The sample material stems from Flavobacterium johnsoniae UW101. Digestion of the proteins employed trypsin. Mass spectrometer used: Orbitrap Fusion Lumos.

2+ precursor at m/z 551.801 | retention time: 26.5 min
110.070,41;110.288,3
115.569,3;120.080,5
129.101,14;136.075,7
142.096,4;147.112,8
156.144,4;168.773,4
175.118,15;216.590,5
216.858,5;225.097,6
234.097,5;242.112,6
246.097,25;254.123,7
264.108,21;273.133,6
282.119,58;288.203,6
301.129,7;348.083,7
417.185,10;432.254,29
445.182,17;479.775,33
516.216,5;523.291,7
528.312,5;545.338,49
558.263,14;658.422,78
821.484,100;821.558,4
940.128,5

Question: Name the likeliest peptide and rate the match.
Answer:
* GSHYLLGSIR (0.99)

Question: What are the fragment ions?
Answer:
y7: 821.484
y6: 658.422
b3: 282.119
y5: 545.338
H immonium: 110.070
y8(2+): 479.775
y4: 432.254
b3-H2O: 264.108
b4: 445.182
y1: 175.118
b5: 558.263
a4: 417.185
Y immonium: 136.075
a3: 254.123
y9(2+): 523.291
internal-HY: 301.129
y2: 288.203
internal-SH: 225.097
internal-HY-CO: 273.133
y5-NH3: 528.312

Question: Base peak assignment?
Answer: m/z 821.484 represents y7, namely the last 7 residues (YLLGSIR), charge 1+.

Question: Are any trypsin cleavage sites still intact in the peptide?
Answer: Missed cleavages: none.

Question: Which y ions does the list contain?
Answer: y1, y2, y4, y5, y6, y7, y8 and y9.

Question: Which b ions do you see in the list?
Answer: b3, b4 and b5.